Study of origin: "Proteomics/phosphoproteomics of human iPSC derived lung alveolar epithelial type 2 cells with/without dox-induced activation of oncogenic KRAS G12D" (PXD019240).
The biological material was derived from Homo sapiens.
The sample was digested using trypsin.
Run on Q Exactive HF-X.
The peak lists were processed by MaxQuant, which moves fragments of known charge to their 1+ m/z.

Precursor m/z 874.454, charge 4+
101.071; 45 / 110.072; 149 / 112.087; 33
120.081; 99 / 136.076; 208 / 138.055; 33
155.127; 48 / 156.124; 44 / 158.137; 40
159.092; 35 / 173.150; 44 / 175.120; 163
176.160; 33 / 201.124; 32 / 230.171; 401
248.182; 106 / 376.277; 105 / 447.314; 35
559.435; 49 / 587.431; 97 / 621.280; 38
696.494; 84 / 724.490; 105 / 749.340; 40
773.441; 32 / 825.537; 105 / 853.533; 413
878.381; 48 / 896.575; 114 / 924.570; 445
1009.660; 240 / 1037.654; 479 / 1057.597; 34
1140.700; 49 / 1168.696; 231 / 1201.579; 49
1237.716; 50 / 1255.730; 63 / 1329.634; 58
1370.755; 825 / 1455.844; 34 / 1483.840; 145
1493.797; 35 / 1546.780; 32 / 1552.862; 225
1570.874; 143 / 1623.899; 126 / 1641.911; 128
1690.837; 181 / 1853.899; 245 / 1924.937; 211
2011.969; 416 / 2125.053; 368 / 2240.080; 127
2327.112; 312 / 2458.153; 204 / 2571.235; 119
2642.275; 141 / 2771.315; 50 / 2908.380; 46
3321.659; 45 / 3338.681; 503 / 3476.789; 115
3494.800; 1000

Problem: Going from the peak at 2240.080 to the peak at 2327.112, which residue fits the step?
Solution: The distance between the peaks is 87.032, which fits the residue mass of serine (S), 87.032.

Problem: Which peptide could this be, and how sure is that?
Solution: [TMT6plex]-K[TMT6plex]HEALMSDLSAYGSSIQALREQAQSC[Carbamidomethyl]R
Estimated probability: 0.99

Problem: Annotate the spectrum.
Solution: 175.12 y1+; 621.28 y5+; 749.34 y6+; 878.38 y7+; 1546.78 y13+; 1690.84 y15+; 1853.90 y16+; 1924.94 y17+; 2011.97 y18+; 2125.05 y19+; 2240.08 y20+; 2327.11 y21+; 2458.15 y22+; 2571.24 y23+; 2642.28 y24+; 2771.32 y25+; 2908.38 y26+; 587.43 b1+; 724.49 b2+; 853.53 b3+; 924.57 b4+; 1037.65 b5+; 1168.70 b6+; 1255.73 b7+; 1370.76 b8+; 1483.84 b9+; 1570.87 b10+; 1641.91 b11+; 1201.58 y10-NH3+; 1329.63 y11-NH3+; 1237.72 b7-H2O+; 1552.86 b10-H2O+; 1623.90 b11-H2O+; 559.44 a1+; 696.49 a2+; 825.54 a3+; 896.58 a4+; 1009.66 a5+; 1140.70 a6+; 1455.84 a9+; 3494.80 p+; 201.12 internal-LS; 101.07 immonium Q; 110.07 immonium H; 112.09 immonium R-NH3; 136.08 immonium Y; 230.17 intact tag

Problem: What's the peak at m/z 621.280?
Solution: Peak at m/z 621.280, assigned y5+: the last 5 residues (AQSCR), charge 1+.

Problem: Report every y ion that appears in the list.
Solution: y1, y5, y6, y7, y13, y15, y16, y17, y18, y19, y20, y21, y22, y23, y24, y25 and y26.

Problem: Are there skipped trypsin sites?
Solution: The chain stayed uncut after K1 and R20, which makes 2.

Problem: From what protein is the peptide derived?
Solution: Spectrin alpha chain, non-erythrocytic 1 (SPTAN1, Q13813), residues 931 to 957.